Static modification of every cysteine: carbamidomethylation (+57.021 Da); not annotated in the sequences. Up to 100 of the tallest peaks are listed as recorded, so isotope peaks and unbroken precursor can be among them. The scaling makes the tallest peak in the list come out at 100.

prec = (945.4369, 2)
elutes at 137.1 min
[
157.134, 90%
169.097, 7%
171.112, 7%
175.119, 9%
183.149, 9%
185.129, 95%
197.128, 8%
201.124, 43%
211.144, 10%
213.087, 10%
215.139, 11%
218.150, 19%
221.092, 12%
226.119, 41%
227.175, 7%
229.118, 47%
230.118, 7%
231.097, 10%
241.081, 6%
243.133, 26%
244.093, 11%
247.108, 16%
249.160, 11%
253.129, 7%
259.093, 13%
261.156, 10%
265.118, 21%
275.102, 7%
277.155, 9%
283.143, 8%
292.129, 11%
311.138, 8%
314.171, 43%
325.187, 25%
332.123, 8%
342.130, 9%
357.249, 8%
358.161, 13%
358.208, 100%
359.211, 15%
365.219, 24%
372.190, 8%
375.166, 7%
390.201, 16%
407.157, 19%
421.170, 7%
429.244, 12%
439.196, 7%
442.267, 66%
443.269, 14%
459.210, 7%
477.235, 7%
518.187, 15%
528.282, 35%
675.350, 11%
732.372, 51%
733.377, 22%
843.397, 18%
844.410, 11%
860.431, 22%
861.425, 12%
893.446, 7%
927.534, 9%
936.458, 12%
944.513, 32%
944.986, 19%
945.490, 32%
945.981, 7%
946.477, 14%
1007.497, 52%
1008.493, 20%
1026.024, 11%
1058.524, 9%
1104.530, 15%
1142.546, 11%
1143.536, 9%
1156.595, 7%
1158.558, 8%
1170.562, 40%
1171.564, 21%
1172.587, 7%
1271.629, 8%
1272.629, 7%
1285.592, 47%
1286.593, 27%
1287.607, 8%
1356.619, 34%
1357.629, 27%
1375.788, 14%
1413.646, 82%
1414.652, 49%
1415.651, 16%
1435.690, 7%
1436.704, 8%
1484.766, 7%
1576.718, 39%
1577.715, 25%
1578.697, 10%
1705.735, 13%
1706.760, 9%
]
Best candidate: ALEYGADYFQGFYFAK
Est. probability: 99%
Mods: none
Error: -4.2 ppm
Species: Aquifex aeolicus
Labelled peaks: 157.134 [a2], 185.129 [b2], 201.124 [y2-NH3], 215.139 [internal LE-CO], 218.150 [y2], 221.092 [internal YG], 243.133 [internal LE], 244.093 [internal GAD], 283.143 [internal YF-CO], 292.129 [internal YGA], 311.138 [internal YF], 314.171 [b3], 365.219 [y3], 407.157 [internal YGAD], 421.170 [internal EYGA], 439.196 [internal YFQ], 477.235 [b4], 528.282 [y4], 675.350 [y5], 732.372 [y6], 733.377 [y6 isotope], 843.397 [y7-NH3], 860.431 [y7], 1007.497 [y8], 1008.493 [y8 isotope], 1170.562 [y9], 1171.564 [y9 isotope], 1285.592 [y10], 1286.593 [y10 isotope], 1287.607 [y10 2nd isotope], 1356.619 [y11], 1357.629 [y11 isotope], 1413.646 [y12], 1414.652 [y12 isotope], 1415.651 [y12 2nd isotope], 1576.718 [y13], 1577.715 [y13 isotope]

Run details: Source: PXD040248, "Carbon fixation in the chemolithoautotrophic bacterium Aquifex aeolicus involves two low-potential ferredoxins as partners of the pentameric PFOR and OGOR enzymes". Species of origin: Aquifex aeolicus. Cleavage enzyme: trypsin. The measurements used Q Exactive as the mass spectrometer and HCD for fragmentation.